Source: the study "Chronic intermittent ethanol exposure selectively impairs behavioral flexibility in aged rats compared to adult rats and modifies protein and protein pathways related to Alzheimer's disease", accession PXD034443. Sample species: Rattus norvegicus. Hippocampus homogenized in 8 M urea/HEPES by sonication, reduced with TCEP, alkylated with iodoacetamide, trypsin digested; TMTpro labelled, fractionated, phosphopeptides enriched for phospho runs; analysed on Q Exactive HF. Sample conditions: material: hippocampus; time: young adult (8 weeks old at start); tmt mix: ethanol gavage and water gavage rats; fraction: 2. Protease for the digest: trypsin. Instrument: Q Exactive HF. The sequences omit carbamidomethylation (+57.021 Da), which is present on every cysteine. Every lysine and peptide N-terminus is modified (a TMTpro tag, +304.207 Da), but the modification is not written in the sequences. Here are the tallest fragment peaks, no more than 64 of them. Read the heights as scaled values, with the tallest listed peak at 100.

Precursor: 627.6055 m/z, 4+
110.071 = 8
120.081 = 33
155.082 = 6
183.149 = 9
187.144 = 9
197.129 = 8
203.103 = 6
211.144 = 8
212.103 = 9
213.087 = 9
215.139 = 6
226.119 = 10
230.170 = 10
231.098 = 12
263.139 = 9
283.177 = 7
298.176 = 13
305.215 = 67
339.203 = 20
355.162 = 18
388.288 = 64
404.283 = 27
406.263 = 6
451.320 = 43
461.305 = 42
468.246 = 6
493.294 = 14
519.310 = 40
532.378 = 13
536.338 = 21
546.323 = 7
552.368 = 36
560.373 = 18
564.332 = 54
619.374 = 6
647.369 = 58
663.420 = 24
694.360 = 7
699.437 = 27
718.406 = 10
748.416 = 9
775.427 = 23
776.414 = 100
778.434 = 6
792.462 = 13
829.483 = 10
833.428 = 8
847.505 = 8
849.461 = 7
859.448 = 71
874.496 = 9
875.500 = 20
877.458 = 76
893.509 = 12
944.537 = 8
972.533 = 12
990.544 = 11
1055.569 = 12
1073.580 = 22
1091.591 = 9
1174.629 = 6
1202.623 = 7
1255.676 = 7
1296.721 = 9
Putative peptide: TSAPGGVPLQPQELEFTK
Match probability: 99%
Also possible: none close
PTMs: only the fixed ones | Theoretical neutral mass: 2506.3928 Da | Explained intensity: 32% | Precursor neutral mass: 2506.393 Da | Residues whose order the peaks leave open: P4-G5, P8-E15
Ion assignments:
110.071 = 8 [unassigned]
120.081 = 33 [imm(F)]
155.082 = 6 [unassigned]
183.149 = 9 [unassigned]
187.144 = 9 [unassigned]
197.129 = 8 [unassigned]
203.103 = 6 [unassigned]
211.144 = 8 [unassigned]
212.103 = 9 [int(PGG)]
213.087 = 9 [unassigned]
215.139 = 6 [unassigned]
226.119 = 10 [int(APG)]
230.170 = 10 [unassigned]
231.098 = 12 [unassigned]
263.139 = 9 [unassigned]
283.177 = 7 [unassigned]
298.176 = 13 [unassigned]
305.215 = 67 [intact tag]
339.203 = 20 [int(PLQ)]
355.162 = 18 [int(PQE)]
388.288 = 64 [unassigned]
404.283 = 27 [unassigned]
406.263 = 6 [b1]
451.320 = 43 [y1]
461.305 = 42 [unassigned]
468.246 = 6 [int(PQEL)]
493.294 = 14 [b2]
519.310 = 40 [unassigned]
532.378 = 13 [unassigned]
536.338 = 21 [a3]
546.323 = 7 [b3-H2O]
552.368 = 36 [y2]
560.373 = 18 [unassigned]
564.332 = 54 [b3]
619.374 = 6 [unassigned]
647.369 = 58 [unassigned]
663.420 = 24 [unassigned]
694.360 = 7 [unassigned]
699.437 = 27 [y3]
718.406 = 10 [b5]
748.416 = 9 [unassigned]
775.427 = 23 [b6]
776.414 = 100 [unassigned]
778.434 = 6 [unassigned]
792.462 = 13 [unassigned]
829.483 = 10 [unassigned]
833.428 = 8 [unassigned]
847.505 = 8 [unassigned]
849.461 = 7 [unassigned]
859.448 = 71 [unassigned]
874.496 = 9 [b7]
875.500 = 20 [unassigned]
877.458 = 76 [unassigned]
893.509 = 12 [unassigned]
944.537 = 8 [unassigned]
972.533 = 12 [unassigned]
990.544 = 11 [unassigned]
1055.569 = 12 [unassigned]
1073.580 = 22 [unassigned]
1091.591 = 9 [unassigned]
1174.629 = 6 [unassigned]
1202.623 = 7 [unassigned]
1255.676 = 7 [unassigned]
1296.721 = 9 [unassigned]